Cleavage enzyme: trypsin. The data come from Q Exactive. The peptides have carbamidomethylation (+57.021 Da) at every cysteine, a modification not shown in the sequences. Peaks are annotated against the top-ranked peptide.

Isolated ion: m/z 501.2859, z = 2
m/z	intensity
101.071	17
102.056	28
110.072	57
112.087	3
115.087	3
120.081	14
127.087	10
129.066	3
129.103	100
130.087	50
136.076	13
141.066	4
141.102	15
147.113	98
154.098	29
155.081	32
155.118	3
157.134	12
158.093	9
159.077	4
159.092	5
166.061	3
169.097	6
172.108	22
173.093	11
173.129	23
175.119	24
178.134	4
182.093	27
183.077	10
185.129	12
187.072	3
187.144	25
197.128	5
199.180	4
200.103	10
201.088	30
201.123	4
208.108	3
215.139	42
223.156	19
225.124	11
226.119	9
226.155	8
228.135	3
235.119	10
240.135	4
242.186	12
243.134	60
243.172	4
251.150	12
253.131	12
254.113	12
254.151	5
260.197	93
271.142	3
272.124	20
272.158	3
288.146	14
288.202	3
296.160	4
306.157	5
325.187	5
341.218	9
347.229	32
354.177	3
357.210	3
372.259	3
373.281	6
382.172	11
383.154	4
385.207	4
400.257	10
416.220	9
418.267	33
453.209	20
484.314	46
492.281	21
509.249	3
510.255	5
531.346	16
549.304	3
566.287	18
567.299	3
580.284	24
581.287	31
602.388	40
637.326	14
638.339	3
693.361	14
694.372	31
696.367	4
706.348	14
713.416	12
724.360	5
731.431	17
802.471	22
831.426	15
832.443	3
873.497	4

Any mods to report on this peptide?
No, there is none to report.

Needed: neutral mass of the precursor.
Computed: 1000.557 Da. Method: (m/z − 1.00728) × 2.

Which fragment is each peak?
147.113 -> y1 | 260.197 -> y2 | 347.229 -> y3 | 418.267 -> y4 | 531.346 -> y5 | 602.388 -> y6 | 731.431 -> y7 | 802.471 -> y8 | 873.497 -> y9 | 200.103 -> b2 | 271.142 -> b3 | 129.103 -> y1-H2O | 130.087 -> y1-NH3 | 242.186 -> y2-H2O | 243.172 -> y2-NH3 | 400.257 -> y4-H2O | 713.416 -> y7-H2O | 357.210 -> y7-H2O^2+ | 182.093 -> b2-H2O | 183.077 -> b2-NH3 | 253.131 -> b3-H2O | 254.113 -> b3-NH3 | 382.172 -> b4-H2O | 383.154 -> b4-NH3 | 453.209 -> b5-H2O | 637.326 -> b7-H2O | 724.360 -> b8-H2O | 101.071 -> a1 | 172.108 -> a2 | 492.281 -> prec-H2O^2+ | 272.124 -> int. AAE | 385.207 -> int. AEAL | 102.056 -> immonium E

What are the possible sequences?
QAAEALASLK (near certain, 99%)

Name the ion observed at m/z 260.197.
The m/z 260.197 peak is y2, meaning the last 2 residues (LK), charge 1+.